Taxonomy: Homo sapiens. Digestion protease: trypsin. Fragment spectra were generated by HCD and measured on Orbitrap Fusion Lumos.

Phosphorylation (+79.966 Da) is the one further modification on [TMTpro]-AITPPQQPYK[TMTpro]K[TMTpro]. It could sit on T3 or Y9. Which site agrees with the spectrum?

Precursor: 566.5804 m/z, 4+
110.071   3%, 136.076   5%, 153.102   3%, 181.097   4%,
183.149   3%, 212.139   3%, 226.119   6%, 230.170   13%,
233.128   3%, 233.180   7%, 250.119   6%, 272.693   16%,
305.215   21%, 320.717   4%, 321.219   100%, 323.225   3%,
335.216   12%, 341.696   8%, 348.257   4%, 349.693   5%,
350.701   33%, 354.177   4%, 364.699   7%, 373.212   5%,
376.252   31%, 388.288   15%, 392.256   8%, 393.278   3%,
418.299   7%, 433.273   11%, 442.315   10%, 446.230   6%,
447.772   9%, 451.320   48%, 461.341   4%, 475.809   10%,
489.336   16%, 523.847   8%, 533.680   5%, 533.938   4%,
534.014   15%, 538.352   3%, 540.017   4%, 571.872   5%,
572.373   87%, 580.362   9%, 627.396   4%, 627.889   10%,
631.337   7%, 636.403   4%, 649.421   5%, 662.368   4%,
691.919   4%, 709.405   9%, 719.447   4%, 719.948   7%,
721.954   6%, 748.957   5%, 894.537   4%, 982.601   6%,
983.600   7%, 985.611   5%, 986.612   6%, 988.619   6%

T3 fits y3++ at 523.847, y5++ at 636.403 and y7++ at 748.957; the alternative, Y9, fails to. The site is T3, that is, [TMTpro]-AIT[Phospho]PPQQPYK[TMTpro]K[TMTpro].

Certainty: firm
Labelled peaks: 136.076 [imm. Y]; 305.215 [cleaved tag]; 348.257 [a1]; 354.177 [int(PQQ)]; 376.252 [b1]; 442.315 [y2++]; 451.320 [y1]; 461.341 [a2]; 489.336 [b2]; 523.847 [y3++]; 572.373 [y4++]; 627.889 [y5-NH3++]; 636.403 [y5++]; 691.919 [y6-NH3++]; 748.957 [y7++]; 894.537 [b6-H3PO4]